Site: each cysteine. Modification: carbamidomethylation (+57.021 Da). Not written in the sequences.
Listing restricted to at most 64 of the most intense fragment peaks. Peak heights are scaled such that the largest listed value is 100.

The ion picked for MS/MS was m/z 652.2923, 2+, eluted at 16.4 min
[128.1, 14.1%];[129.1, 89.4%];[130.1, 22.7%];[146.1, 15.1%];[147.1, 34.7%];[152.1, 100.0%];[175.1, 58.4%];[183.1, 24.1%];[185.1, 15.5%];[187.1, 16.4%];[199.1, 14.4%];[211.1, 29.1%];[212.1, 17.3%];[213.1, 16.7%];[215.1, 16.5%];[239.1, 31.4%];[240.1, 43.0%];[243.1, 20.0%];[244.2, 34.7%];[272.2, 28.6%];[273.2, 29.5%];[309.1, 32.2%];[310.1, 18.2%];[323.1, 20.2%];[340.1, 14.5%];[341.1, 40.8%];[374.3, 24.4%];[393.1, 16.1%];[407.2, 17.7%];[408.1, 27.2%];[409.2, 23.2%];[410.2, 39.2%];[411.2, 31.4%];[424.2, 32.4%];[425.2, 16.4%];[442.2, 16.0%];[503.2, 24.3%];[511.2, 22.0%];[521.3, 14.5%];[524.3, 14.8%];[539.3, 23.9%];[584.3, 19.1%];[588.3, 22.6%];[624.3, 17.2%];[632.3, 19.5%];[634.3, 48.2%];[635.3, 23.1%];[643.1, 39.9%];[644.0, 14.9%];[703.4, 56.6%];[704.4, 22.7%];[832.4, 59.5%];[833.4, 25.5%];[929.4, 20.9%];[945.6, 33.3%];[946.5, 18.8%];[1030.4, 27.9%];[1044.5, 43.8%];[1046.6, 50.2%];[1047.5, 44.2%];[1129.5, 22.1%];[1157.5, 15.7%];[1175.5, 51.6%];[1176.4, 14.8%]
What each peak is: 147.1: y1 +K, 929.4: y9, 1044.5: y10 +D, 1175.5: y11 +M, 1157.5: b11, 129.1: y1-H2O, 243.1: b2-NH3, 588.3: b5-NH3 or y11++, 643.1: precursor-H2O++, 1176.4: y11 isotope
Proposed sequence: KMDETDASSAVK plus a sodium ion in place of a proton (+21.982 Da), site not determined
Reliability: 0.40
Lower-ranked matches: anything else [0.60]
Measured neutral mass: 1302.570 Da

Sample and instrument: The sample under study is from Homo sapiens. Sample conditions: run type: fraction series; strain: HCCLM3; material: cultured cells; health: hepatocellular carcinoma; medium: DMEM with 10% fetal bovine serum; extract: whole-cell lysate tryptic peptides, high-pH reversed-phase fractionated; fraction: 1. The digest was prepared with trypsin. MS instrument: Q Exactive HF | fragmentation: HCD. Fragment m/z values are accurate only to about 0.5.